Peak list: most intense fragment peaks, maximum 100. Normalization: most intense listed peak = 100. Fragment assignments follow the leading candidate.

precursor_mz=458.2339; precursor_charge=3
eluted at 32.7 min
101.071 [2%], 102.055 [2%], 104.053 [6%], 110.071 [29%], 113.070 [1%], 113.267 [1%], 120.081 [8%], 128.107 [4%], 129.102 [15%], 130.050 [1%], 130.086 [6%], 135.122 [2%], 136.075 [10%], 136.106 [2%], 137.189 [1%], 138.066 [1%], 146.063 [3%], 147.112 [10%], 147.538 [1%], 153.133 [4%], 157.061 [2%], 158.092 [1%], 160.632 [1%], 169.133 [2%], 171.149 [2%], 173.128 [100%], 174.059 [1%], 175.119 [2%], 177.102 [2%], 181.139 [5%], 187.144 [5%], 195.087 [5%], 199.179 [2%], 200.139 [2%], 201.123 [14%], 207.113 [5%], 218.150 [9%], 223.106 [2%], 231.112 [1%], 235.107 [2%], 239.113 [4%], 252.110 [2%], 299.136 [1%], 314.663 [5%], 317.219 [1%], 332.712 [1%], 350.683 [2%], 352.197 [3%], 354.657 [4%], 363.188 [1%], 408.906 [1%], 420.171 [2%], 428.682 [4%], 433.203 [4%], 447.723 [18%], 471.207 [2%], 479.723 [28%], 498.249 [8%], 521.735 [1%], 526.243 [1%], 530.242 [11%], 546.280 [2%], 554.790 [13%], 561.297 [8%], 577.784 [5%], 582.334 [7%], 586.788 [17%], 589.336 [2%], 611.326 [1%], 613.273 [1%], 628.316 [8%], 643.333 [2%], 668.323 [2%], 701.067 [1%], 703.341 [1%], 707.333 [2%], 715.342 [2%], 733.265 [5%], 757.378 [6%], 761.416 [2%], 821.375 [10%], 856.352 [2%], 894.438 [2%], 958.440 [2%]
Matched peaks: 147.112 is y1, 218.150 is y2, 317.219 is y3, 707.333 is y6, 821.375 is y7, 958.440 is y8, 479.723 is y8^2, 530.242 is y9^2, 586.788 is y10^2, 643.333 is y11^2, 201.123 is b2, 129.102 is y1-18, 130.086 is y1-17, 200.139 is y2-18, 757.378 is y7-64, 894.438 is y8-64, 447.723 is y8-64^2, 471.207 is y8-17^2, 498.249 is y9-64^2, 521.735 is y9-17^2, 554.790 is y10-64^2, 577.784 is y10-18^2, 173.128 is a2, 239.113 is TH internal, 252.110 is HN internal, 352.197 is LTH internal, 102.055 is imm E, 104.053 is imm M, 110.071 is imm H
Candidate: SLLTHNENM[Oxidation]VAK (almost certain, 99%)
Mods: oxidation on M9 | Formula: C57H97N17O20S | Calculated mass: 1371.6816 Da | Precursor mass error: -1.3 ppm | Explained intensity: 68% | Protein match: Large ribosomal subunit protein uL1 (RPL10A, P62906) | Residues: 136-147

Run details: The sample was obtained from Homo sapiens. Sample details: strain: HCA2-hTert; material: primary fibroblasts; genotype: ATG7 knockout; treatment: heavy SILAC labeling (13C6 Arg, 13C6 Lys); time: 2 days of labeling; medium: SILAC MEM with 15% dialyzed FBS; setting: confluent quiescent culture. Peptides were fragmented with HCD.